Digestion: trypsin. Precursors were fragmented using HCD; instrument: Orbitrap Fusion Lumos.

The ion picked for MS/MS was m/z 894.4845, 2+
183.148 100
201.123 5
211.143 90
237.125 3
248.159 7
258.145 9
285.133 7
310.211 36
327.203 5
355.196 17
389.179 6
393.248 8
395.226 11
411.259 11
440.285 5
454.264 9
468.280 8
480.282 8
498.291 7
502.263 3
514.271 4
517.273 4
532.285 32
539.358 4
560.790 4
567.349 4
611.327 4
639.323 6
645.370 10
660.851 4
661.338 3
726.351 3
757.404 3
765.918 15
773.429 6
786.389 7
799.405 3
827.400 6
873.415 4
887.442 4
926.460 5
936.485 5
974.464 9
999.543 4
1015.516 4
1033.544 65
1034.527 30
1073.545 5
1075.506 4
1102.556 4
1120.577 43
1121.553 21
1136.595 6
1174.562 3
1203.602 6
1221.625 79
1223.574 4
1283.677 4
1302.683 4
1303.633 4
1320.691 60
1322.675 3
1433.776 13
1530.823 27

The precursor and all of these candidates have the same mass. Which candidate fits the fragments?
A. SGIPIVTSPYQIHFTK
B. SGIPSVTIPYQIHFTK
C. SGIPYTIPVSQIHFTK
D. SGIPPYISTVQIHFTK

SGIPIVTSPYQIHFTK, candidate A. b and y ions matched to peaks: 20 for A, 13 for B, 10 for C and 10 for D.

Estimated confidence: 0.99
Matched peaks: 183.15 (IP-CO internal); 201.12 (VT internal); 211.14 (IP internal); 248.16 (y2); 258.15 (b3); 285.13 (HF internal); 310.21 (PIV internal); 327.20 (a4); 355.20 (b4); 389.18 (PYQ internal); 395.23 (y3); 411.26 (PIVT internal); 440.29 (a5); 468.28 (b5); 498.29 (PIVTS internal); 502.26 (PYQI internal); 514.27 (y4-H2O); 517.27 (y8^2); 532.29 (y4); 539.36 (a6); 560.79 (y9^2); 567.35 (b6); 639.32 (PYQIH internal); 645.37 (y5); 660.85 (y11^2); 757.40 (y13-NH3^2); 765.92 (y13^2); 773.43 (y6); 786.39 (PYQIHF internal); 936.49 (y7); 1033.54 (y8); 1102.56 (y9-H2O); 1120.58 (y9); 1203.60 (y10-H2O); 1221.63 (y10); 1302.68 (y11-H2O); 1320.69 (y11); 1433.78 (y12); 1530.82 (y13)